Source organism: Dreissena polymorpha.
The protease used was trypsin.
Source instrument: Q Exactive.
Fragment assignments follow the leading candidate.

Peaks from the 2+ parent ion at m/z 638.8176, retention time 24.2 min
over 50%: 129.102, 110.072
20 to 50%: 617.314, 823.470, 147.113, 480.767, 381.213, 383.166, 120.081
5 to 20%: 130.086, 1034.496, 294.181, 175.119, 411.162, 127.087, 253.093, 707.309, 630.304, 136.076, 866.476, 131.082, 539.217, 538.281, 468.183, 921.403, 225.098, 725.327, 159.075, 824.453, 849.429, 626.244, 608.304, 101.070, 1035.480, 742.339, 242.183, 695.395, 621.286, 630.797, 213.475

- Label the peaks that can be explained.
  147.113 → y1
294.181 → y2
381.213 → y3
866.476 → y8
159.075 → b2
411.162 → b4
468.183 → b5
539.217 → b6
626.244 → b7
725.327 → b8
129.102 → y1-H2O
130.086 → y1-NH3
707.309 → b8-H2O
131.082 → a2
383.166 → a4
630.304 → parent-NH3^2
110.072 → immonium H
120.081 → immonium F

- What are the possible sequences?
  SADHGASVK(carb)SFK
Match probability: 90%
Competing matches: none

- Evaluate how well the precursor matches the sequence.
  The calculated m/z comes out at 638.8177, for an error of -0.1 ppm.

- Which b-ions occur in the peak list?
  b2, b4, b5, b6, b7 and b8.

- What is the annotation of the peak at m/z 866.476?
  You are looking at y8 at m/z 866.476, which corresponds to the last 8 residues (GASVKSFK), charge 1+.

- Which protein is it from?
  Dolichyl-diphosphooligosaccharide--protein glycosyltransferase subunit 1 (DPMN_005286, A0A9D4MRV9), residues 268 to 279.